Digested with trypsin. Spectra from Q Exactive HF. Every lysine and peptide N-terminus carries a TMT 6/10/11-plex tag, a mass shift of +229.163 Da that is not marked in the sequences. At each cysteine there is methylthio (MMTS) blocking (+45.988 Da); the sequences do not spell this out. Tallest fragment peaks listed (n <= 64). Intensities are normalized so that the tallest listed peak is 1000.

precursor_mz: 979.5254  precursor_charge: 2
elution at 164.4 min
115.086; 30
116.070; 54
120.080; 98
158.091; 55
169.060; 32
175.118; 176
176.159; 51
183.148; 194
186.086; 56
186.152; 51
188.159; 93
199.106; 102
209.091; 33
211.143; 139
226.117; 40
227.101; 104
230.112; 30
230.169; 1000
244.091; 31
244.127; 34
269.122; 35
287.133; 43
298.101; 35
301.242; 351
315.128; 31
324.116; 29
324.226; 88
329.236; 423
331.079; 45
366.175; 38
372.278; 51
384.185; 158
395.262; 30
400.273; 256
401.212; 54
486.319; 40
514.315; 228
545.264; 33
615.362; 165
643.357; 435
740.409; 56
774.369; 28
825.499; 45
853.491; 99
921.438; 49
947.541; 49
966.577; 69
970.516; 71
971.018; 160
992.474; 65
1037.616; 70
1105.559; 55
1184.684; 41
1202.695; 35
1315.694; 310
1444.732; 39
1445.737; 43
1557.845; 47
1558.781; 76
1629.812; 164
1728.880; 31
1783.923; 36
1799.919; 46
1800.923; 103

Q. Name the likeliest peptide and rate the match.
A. VANEPILAFTQGSPER - confident

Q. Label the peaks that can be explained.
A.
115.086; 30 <?>
116.070; 54 <?>
120.080; 98 <imm(F)>
158.091; 55 <y1-NH3>
169.060; 32 <?>
175.118; 176 <y1>
176.159; 51 <?>
183.148; 194 <int PI-CO>
186.086; 56 <int AN>
186.152; 51 <?>
188.159; 93 <?>
199.106; 102 <int EP-CO>
209.091; 33 <int EP-H2O>
211.143; 139 <int PI>
226.117; 40 <?>
227.101; 104 <int EP>
230.112; 30 <int TQ>
230.169; 1000 <whole tag>
244.091; 31 <int NE>
244.127; 34 <?>
269.122; 35 <?>
287.133; 43 <y2-NH3>
298.101; 35 <?>
301.242; 351 <a1>
315.128; 31 <int ANE>
324.116; 29 <?>
324.226; 88 <int PIL>
329.236; 423 <b1>
331.079; 45 <?>
366.175; 38 <?>
372.278; 51 <a2>
384.185; 158 <y3-NH3>
395.262; 30 <int PILA>
400.273; 256 <b2>
401.212; 54 <y3>
486.319; 40 <a3>
514.315; 228 <b3>
545.264; 33 <y5>
615.362; 165 <a4>
643.357; 435 <b4>
740.409; 56 <b5>
774.369; 28 <y7>
825.499; 45 <a6>
853.491; 99 <b6>
921.438; 49 <y8>
947.541; 49 <?>
966.577; 69 <b7>
970.516; 71 <precursor-H2O++>
971.018; 160 <precursor-NH3++>
992.474; 65 <y9>
1037.616; 70 <b8>
1105.559; 55 <y10>
1184.684; 41 <b9>
1202.695; 35 <?>
1315.694; 310 <y12>
1444.732; 39 <y13>
1445.737; 43 <y13 iso1>
1557.845; 47 <b13>
1558.781; 76 <y14>
1629.812; 164 <y15>
1728.880; 31 <?>
1783.923; 36 <b15>
1799.919; 46 <?>
1800.923; 103 <?>

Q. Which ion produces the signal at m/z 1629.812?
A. The annotation at m/z 1629.812 is y15, which stands for the last 15 residues (ANEPILAFTQGSPER), charge 1+.

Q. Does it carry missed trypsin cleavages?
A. It has none.

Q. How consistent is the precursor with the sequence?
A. Compared with the calculated m/z (979.5309), the error amounts to -5.6 ppm.